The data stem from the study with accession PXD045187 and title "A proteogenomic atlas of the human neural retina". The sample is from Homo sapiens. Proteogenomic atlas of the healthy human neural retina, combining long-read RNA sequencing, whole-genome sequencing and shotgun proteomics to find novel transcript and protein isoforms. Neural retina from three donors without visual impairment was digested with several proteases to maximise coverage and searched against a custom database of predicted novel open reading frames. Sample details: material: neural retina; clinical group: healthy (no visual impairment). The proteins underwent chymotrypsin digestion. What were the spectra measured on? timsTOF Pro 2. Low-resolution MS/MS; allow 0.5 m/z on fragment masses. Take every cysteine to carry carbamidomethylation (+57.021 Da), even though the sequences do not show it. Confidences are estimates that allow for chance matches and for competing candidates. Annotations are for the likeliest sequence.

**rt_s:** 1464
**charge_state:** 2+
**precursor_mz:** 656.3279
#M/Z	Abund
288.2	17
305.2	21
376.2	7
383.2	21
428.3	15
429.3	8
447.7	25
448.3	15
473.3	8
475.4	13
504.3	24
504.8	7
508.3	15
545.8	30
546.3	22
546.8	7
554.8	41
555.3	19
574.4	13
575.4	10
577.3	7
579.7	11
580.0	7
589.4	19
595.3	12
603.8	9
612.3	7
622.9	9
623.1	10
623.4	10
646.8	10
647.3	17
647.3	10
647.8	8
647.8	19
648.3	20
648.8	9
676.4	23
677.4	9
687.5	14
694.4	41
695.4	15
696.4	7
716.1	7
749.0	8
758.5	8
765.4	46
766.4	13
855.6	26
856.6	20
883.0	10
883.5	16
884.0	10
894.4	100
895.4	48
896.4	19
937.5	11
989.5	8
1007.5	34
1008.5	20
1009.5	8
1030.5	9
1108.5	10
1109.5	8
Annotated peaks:
305.2 → y3 +TNA
508.3 → b4
595.3 → b5 +S
694.4 → b6 +V
765.4 → b7 +A
894.4 → b8 +E
1007.5 → b9 +I
1108.5 → b10 +T
554.8 → b10^2
288.2 → y3-17
577.3 → b5-18
676.4 → b6-18
989.5 → b9-18
647.3 → precursor-18^2
695.4 → b6+i
766.4 → b7+i
895.4 → b8+i
1008.5 → b9+i
1109.5 → b10+i
Top hit: HEQLSVAEITNA
How sure: 99%
Mods: none | Calculated monoisotopic mass: 1310.6466 Da | Mass error: -4.1 ppm | Share of listed intensity explained: 46% | Bond coverage: 7 of 11 | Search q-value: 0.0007 | Order not fixed by the main ion series: H1-L4, N11-A12